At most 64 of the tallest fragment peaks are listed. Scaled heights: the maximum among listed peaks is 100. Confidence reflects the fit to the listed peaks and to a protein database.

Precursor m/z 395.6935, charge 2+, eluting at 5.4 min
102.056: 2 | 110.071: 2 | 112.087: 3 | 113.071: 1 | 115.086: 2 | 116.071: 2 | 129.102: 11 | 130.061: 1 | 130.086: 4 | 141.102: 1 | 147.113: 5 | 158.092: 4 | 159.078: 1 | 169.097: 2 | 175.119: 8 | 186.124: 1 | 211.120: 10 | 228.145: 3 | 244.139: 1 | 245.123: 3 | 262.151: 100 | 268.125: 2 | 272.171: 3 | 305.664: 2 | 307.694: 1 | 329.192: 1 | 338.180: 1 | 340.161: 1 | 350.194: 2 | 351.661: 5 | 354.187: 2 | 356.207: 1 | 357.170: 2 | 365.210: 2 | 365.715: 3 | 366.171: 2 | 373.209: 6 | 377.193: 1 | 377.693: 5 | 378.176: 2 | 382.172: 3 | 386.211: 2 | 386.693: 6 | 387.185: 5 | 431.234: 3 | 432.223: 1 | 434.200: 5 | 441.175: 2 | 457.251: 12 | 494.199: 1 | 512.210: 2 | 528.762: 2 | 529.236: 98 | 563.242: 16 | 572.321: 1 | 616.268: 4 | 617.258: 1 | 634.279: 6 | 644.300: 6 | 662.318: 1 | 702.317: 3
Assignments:
102.056 immonium E
112.087 immonium R-NH3
158.092 y1-NH3
175.119 y1
211.120 b2-NH3
228.145 b2
244.139 y2-H2O
245.123 y2-NH3
262.151 y2
329.192 a3
340.161 b3-NH3
351.661 y6-NH3++
386.693 parent-H2O++
434.200 y4
512.210 b5-NH3
529.236 b5
563.242 y5
616.268 b6
702.317 y6-NH3
Best candidate: AREGDSR
Confidence in the match: 95%
Not ruled out: none
Molecular formula: C29H51N13O13 | Matched intensity: 70% | Backbone bonds with an ion: 4 of 6 | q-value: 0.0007

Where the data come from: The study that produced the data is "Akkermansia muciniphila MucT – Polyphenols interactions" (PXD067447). This one is from Akkermansia muciniphila ATCC BAA-835. Peptides were produced with trypsin as the protease. Instrument = Orbitrap Exploris 480; fragmentation = HCD.